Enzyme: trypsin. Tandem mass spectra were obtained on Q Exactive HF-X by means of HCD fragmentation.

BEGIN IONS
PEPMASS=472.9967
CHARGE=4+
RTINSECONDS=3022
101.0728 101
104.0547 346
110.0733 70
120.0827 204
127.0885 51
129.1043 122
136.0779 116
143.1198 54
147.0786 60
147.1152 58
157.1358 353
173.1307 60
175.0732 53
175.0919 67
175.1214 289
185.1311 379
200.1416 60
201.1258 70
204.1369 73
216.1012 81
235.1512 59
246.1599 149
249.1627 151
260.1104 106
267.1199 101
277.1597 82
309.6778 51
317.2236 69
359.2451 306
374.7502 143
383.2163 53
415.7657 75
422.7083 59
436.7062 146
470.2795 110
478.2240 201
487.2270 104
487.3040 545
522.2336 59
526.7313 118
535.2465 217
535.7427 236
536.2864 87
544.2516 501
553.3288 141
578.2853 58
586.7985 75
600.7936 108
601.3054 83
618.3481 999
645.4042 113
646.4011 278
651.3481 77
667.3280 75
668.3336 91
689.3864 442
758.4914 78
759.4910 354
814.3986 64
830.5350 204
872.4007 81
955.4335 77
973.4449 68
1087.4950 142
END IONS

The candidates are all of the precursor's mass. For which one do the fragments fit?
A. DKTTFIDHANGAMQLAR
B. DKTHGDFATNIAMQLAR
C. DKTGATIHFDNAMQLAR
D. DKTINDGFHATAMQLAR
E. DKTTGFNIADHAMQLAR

It's B: DKTHGDFATNIAMQLAR. Totals of matched b and y ions: 8 for A, 14 for B, 8 for C, 8 for D and 8 for E.

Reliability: 0.99
Assignments: 101.0728 (Q immonium) | 104.0547 (M immonium) | 110.0733 (H immonium) | 120.0827 (F immonium) | 157.1358 (internal-IA-CO) | 175.1214 (y1) | 185.1311 (internal-IA) | 216.1012 (internal-TN) | 246.1599 (y2) | 260.1104 (internal-MQ) | 309.6778 (y5^2) | 359.2451 (y3) | 436.7062 (b8^2) | 470.2795 (y4-NH3) | 478.2240 (b9-H2O^2) | 487.2270 (b9^2) | 487.3040 (y4) | 522.2336 (b5-NH3) | 535.2465 (b10-H2O^2) | 535.7427 (b10-NH3^2) | 536.2864 (y10-NH3^2) | 544.2516 (b10^2) | 600.7936 (b11^2) | 618.3481 (y5) | 689.3864 (y6) | 872.4007 (b8) | 955.4335 (b9-H2O) | 973.4449 (b9) | 1087.4950 (b10)